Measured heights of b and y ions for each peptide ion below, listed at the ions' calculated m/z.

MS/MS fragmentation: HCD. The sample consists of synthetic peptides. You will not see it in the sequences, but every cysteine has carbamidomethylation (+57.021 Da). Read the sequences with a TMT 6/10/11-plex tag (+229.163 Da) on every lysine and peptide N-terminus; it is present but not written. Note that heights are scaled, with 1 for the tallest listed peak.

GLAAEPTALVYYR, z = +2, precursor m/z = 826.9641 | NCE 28
1) (175.119,0.410) "y1"
2) (287.192,0.270) "b1"
3) (338.182,0.070) "y2"
4) (400.276,0.560) "b2"
5) (471.313,0.490) "b3"
6) (501.246,0.090) "y3"
7) (542.350,0.360) "b4"
8) (600.314,0.060) "y4"
9) (671.393,1.000) "b5"
10) (713.398,0.040) "y5"
11) (768.445,0.020) "b6"
12) (784.435,0.040) "y6"
13) (869.493,0.060) "b7"
14) (885.483,0.030) "y7"
15) (940.530,0.170) "b8"
16) (982.536,0.700) "y8"
17) (1053.614,0.160) "b9"
18) (1111.578,0.140) "y9"
19) (1152.683,0.150) "b10"
20) (1182.615,0.170) "y10"
21) (1253.652,0.200) "y11"
22) (1315.746,0.050) "b11"
23) (1366.737,0.040) "y12"
24) (1478.809,0.050) "b12"

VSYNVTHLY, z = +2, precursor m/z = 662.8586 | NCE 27
1) (295.165,0.050) "y2"
2) (329.239,0.030) "b1"
3) (416.271,0.020) "b2"
4) (432.224,0.160) "y3"
5) (515.780,1.000) "b7^2"
6) (533.272,0.050) "y4"
7) (572.322,0.590) "b8^2"
8) (579.334,0.030) "b3"
9) (632.340,0.020) "y5"
10) (693.377,0.180) "b4"
11) (792.445,0.280) "b5"
12) (893.493,0.830) "b6"
13) (996.479,0.020) "y8"
14) (1030.552,0.070) "b7"

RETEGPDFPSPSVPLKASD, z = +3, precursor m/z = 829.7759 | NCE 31
1) (373.206,0.040) "b4^2"
2) (386.271,0.010) "b1"
3) (401.716,0.020) "b5^2"
4) (430.258,0.160) "y6^2"
5) (450.243,0.040) "b6^2"
6) (479.792,0.020) "y7^2"
7) (507.756,1.000) "b7^2"
8) (571.835,0.060) "y9^2"
9) (581.291,0.170) "b8^2"
10) (629.817,0.100) "b9^2"
11) (649.372,0.060) "y4"
12) (663.877,0.020) "y11^2"
13) (673.333,0.140) "b10^2"
14) (721.859,0.010) "b11^2"
15) (745.404,0.030) "b4"
16) (762.456,0.030) "y5"
17) (765.375,0.110) "b12^2"
18) (802.426,0.010) "b5"
19) (814.910,0.050) "b13^2"
20) (859.509,0.410) "y6"
21) (958.577,0.020) "y7"
22) (1014.505,0.130) "b7"
23) (1045.609,0.020) "y8"
24) (1142.662,0.080) "y9"
25) (1161.574,0.050) "b8"
26) (1229.694,0.030) "y10"
27) (1326.747,0.030) "y11"
28) (1345.659,0.020) "b10"
29) (1473.815,0.020) "y12"

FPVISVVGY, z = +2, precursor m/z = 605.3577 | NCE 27
1) (182.081,0.230) "y1"
2) (239.103,0.250) "y2"
3) (338.171,0.150) "y3"
4) (377.239,0.070) "b1"
5) (573.360,0.220) "b3"
6) (686.444,0.260) "b4"
7) (773.476,0.650) "b5"
8) (872.544,1.000) "b6"
9) (971.613,0.230) "b7"
10) (1028.634,0.130) "b8"

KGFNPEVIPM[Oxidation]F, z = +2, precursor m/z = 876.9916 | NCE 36
1) (313.122,0.140) "y2"
2) (410.174,0.430) "y3"
3) (501.810,0.040) "b5^2"
4) (523.258,0.020) "y4"
5) (566.332,1.000) "b6^2"
6) (587.428,0.070) "b1"
7) (615.866,0.440) "b7^2"
8) (644.450,0.020) "b2"
9) (672.408,0.080) "b8^2"
10) (791.518,0.040) "b3"
11) (905.561,0.170) "b4"
12) (1002.614,0.010) "b5"
13) (1131.656,0.250) "b6"
14) (1230.725,0.210) "b7"
15) (1343.809,0.090) "b8"

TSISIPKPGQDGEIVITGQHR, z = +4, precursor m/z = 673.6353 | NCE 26
1) (299.656,0.067) "y5^2"
2) (356.198,0.200) "y6^2"
3) (405.733,0.133) "y7^2"
4) (462.275,0.067) "y8^2"
5) (497.258,0.267) "y4"
6) (593.384,1.000) "b7^2"
7) (598.306,0.600) "y5"
8) (618.366,0.133) "b4"
9) (654.364,0.133) "y16^3"
10) (711.390,0.600) "y6"
11) (731.450,0.200) "b5"
12) (753.887,0.067) "y14^2"
13) (791.964,0.133) "b11^2"
14) (810.458,0.400) "y7"
15) (884.996,0.933) "b13^2"
16) (923.542,0.067) "y8"
17) (932.516,0.067) "y15^2"
18) (941.538,0.600) "b14^2"
19) (981.042,0.200) "y16^2"
20) (991.072,0.400) "b15^2"

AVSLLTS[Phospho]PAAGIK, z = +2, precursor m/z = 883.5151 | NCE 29
1) (301.207,0.190) "b1"
2) (376.276,0.400) "y1"
3) (400.276,0.240) "b2"
4) (487.308,0.210) "b3"
5) (489.360,0.070) "y2"
6) (546.381,0.280) "y3"
7) (600.392,0.340) "b4"
8) (617.418,0.200) "y4"
9) (688.456,0.050) "y5"
10) (713.476,0.410) "b5"
11) (785.508,1.000) "y6"
12) (814.524,0.150) "b6"
13) (1053.554,0.050) "y8"
14) (1149.612,0.030) "b9"
15) (1166.638,0.050) "y9"
16) (1220.649,0.050) "b10"
17) (1279.722,0.020) "y10"
18) (1366.754,0.030) "y11"
19) (1390.754,0.040) "b12"

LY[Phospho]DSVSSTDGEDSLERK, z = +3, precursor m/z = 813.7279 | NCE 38
1) (266.692,0.180) "y2^2"
2) (331.213,0.030) "y3^2"
3) (343.254,0.280) "b1"
4) (376.276,0.340) "y1"
5) (387.755,0.030) "y4^2"
6) (431.271,0.920) "y5^2"
7) (488.785,0.210) "y6^2"
8) (532.377,0.030) "y2"
9) (581.817,1.000) "y8^2"
10) (586.284,0.090) "b2"
11) (639.330,0.060) "y9^2"
12) (689.854,0.040) "y10^2"
13) (701.311,0.310) "b3"
14) (733.370,0.110) "y11^2"
15) (776.886,0.170) "y12^2"
16) (788.343,0.150) "b4"
17) (826.420,0.050) "y13^2"
18) (861.536,0.070) "y5"
19) (869.936,0.250) "y14^2"
20) (887.411,0.120) "b5"
21) (927.450,0.030) "y15^2"
22) (974.443,0.050) "b6"
23) (976.562,0.030) "y6"
24) (1032.454,0.040) "b16^2"
25) (1048.965,0.040) "y16^2"
26) (1162.627,0.080) "y8"
27) (1277.550,0.150) "b9"
28) (1552.765,0.040) "y12"

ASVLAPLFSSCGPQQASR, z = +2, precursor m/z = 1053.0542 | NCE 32
1) (175.119,0.060) "y1"
2) (262.151,0.030) "y2"
3) (301.207,0.220) "b1"
4) (333.188,0.040) "y3"
5) (388.239,0.290) "b2"
6) (461.247,0.030) "y4"
7) (487.308,0.570) "b3"
8) (600.392,0.800) "b4"
9) (671.429,1.000) "b5"
10) (686.358,0.030) "y6"
11) (717.843,0.040) "y13^2"
12) (743.379,0.060) "y7"
13) (753.362,0.010) "y14^2"
14) (768.482,0.020) "b6"
15) (881.566,0.060) "b7"
16) (903.410,0.030) "y8"
17) (990.442,0.040) "y9"
18) (1028.634,0.050) "b8"
19) (1077.474,0.080) "y10"
20) (1115.666,0.020) "b9"
21) (1224.543,0.050) "y11"
22) (1337.627,0.020) "y12"
23) (1362.729,0.010) "b11"
24) (1419.750,0.010) "b12"
25) (1434.679,0.380) "y13"
26) (1505.717,0.120) "y14"
27) (1618.801,0.050) "y15"
28) (1717.869,0.010) "y16"
29) (1804.901,0.010) "y17"

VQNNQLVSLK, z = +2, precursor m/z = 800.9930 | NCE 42
1) (329.239,1.000) "b1"
2) (376.276,0.870) "y1"
3) (457.297,0.580) "b2"
4) (489.360,0.340) "y2"
5) (571.340,0.340) "b3"
6) (576.392,0.830) "y3"
7) (675.460,0.360) "y4"
8) (685.383,0.380) "b4"
9) (788.544,0.190) "y5"
10) (813.442,0.670) "b5"
11) (916.603,0.050) "y6"
12) (926.526,0.390) "b6"
13) (1025.594,0.170) "b7"
14) (1030.646,0.060) "y7"
15) (1112.626,0.080) "b8"
16) (1144.689,0.040) "y8"
17) (1225.710,0.020) "b9"
18) (1272.747,0.030) "y9"

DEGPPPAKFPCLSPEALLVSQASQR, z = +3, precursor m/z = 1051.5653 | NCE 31
1) (175.119,0.157) "y1"
2) (345.197,0.294) "b1"
3) (474.240,0.333) "b2"
4) (531.261,0.294) "b3"
5) (625.861,0.490) "b8^2"
6) (628.314,0.078) "b4"
7) (676.337,0.177) "y6"
8) (699.395,1.000) "b9^2"
9) (747.922,0.078) "b10^2"
10) (775.406,0.118) "y7"
11) (827.937,0.274) "b11^2"
12) (878.457,0.098) "y16^2"
13) (884.479,0.451) "b12^2"
14) (888.490,0.137) "y8"
15) (893.457,0.137) "b7"
16) (927.995,0.667) "b13^2"
17) (1001.574,0.177) "y9"
18) (1041.042,0.118) "b15^2"
19) (1072.611,0.157) "y10"
20) (1076.561,0.137) "b16^2"
21) (1130.620,0.157) "y18^2"
22) (1133.103,0.196) "b17^2"
23) (1189.645,0.177) "b18^2"
24) (1214.665,0.098) "y20^2"
25) (1239.179,0.157) "b19^2"
26) (1263.191,0.196) "y21^2"
27) (1282.695,0.078) "b20^2"
28) (1298.706,0.510) "y12"
29) (1311.717,0.196) "y22^2"
30) (1340.228,0.196) "y23^2"
31) (1385.738,0.255) "y13"
32) (1397.783,0.118) "b9"
33) (1404.749,0.098) "y24^2"
34) (1755.906,0.216) "y16"

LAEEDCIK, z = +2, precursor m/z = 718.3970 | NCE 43
1) (343.254,1.000) "b1"
2) (376.276,0.810) "y1"
3) (414.291,0.480) "b2"
4) (489.360,0.180) "y2"
5) (543.334,0.330) "b3"
6) (649.390,0.340) "y3"
7) (672.377,0.160) "b4"
8) (764.417,0.100) "y4"
9) (787.404,0.470) "b5"
10) (893.460,0.060) "y5"
11) (947.434,0.160) "b6"
12) (1022.503,0.040) "y6"
13) (1060.518,0.030) "b7"
14) (1093.540,0.060) "y7"